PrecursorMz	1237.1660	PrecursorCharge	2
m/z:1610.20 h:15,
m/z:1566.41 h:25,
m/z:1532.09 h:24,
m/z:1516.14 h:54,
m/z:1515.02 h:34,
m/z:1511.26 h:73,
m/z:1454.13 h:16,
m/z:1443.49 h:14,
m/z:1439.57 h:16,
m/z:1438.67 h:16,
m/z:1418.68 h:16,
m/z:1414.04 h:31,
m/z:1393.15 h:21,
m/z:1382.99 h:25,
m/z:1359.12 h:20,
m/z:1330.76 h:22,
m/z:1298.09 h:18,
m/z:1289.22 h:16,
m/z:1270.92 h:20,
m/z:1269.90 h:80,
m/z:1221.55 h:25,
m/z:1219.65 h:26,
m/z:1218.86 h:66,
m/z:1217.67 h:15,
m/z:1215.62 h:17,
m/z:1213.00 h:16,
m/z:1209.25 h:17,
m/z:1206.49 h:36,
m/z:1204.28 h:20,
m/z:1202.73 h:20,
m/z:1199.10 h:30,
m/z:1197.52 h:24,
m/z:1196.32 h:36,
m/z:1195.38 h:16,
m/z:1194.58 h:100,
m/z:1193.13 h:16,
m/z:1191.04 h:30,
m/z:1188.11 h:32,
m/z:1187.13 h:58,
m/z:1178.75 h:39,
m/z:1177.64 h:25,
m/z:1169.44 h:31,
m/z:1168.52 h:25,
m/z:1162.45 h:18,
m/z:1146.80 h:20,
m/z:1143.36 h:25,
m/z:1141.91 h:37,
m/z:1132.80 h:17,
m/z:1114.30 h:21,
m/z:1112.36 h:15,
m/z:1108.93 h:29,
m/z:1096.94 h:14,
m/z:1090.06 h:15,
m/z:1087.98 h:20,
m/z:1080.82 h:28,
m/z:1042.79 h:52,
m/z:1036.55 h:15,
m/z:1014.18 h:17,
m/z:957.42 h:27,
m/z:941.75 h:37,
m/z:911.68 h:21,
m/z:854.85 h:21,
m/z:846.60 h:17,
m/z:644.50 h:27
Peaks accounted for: y6+ 644.50; y9+ +SPL 941.75; y10+ +T 1042.79; y11+ +V 1141.91; y12+ +A 1213.00; y13+ +G 1269.90; y14+ +L 1382.99; y15+ +A 1454.13; y17+ +VG 1610.20; y22++ 1036.55; b9-H2O+ 846.60; b17-H2O+ 1515.02; y13+ 13C 1270.92
Peptide candidates: {"LTTSSSSSIVGALGAVTSPLPQGSQK": 0.90}
Formula: C105H181N29O39 | Calculated mass: 2472.3071 Da | Mass error: +4.2 ppm | Bonds covered: 10 of 25

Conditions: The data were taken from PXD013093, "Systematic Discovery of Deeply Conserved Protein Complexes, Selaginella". Taxon: Selaginella moellendorffii. Sample conditions: run type: fraction series; material: green tissue; extract: native protein extract, size exclusion chromatography; fraction: SEC fraction 06. Digestion protease: trypsin. MS used: Orbitrap Fusion Lumos. MS2 resolution: low (0.5 m/z tolerance).